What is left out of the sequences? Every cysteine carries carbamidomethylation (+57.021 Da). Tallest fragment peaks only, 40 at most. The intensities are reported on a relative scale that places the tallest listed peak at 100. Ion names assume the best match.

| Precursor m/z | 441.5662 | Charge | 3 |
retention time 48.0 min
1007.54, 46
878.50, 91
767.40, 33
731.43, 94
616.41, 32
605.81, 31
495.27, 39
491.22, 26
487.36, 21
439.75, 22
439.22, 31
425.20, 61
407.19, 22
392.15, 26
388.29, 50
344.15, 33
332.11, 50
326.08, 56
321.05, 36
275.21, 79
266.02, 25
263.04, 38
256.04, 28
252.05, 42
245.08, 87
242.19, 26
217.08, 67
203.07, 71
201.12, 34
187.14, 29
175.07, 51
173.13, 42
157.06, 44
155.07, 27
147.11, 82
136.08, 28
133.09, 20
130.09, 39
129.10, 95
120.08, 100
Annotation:
imm(F) 120.08
y1-18 129.10
y6 731.43
y7 878.50
internal-DE 245.08
y1 147.11
y2 275.21
internal-SD 203.07
internal-DE-28 217.08
internal-SD-28 175.07
internal-SDE 332.11
y3 388.29
y8 1007.54
a2 173.13
y1-17 130.09
y8-18^2 495.27
b2 201.12
internal-DEV 344.15
y5 616.41
internal-FDEV 491.22
internal-IK 242.19
internal-DEF 392.15
y7^2 439.75
y4 487.36
Ranked matches:
- LSDEFDEVIKK (0.99)
Modifications: none
Molecular formula: C59H95N13O21
Error: +0.2 ppm
Matched intensity: 70%
Bond coverage: 9 of 10
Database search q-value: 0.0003
Measured neutral mass: 1321.677 Da

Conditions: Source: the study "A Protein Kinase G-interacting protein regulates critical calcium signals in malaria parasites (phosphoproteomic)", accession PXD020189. The sample was sourced from Plasmodium berghei ANKA. Digestion was done with trypsin. Instrument | Orbitrap Fusion Lumos.